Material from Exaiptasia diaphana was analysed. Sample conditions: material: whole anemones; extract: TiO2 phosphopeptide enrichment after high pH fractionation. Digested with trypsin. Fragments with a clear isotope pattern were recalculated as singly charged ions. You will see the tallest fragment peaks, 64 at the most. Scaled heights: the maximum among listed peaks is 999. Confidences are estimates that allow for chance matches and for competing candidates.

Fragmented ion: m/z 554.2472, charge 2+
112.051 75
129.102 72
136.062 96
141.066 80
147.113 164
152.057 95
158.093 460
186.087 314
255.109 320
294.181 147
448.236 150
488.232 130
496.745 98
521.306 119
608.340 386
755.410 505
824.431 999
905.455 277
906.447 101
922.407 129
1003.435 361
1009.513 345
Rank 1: NAS(ph)FSGGIFK [near certain]
Precursor mass error: +0.1 ppm
Share of listed intensity explained: 69%
Backbone bonds with an ion: 6 of 9
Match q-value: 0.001
Neutral mass: 1106.480 Da
Residues the ladder does not order: N1-A2, G6-I8
Peaks accounted for:
129.102 y1-H2O
147.113 y1
158.093 a2
186.087 b2
255.109 b3-H3PO4
294.181 y2
448.236 y9-H3PO4^2
521.306 y5
608.340 y6
755.410 y7
824.431 y8-H3PO4
922.407 y8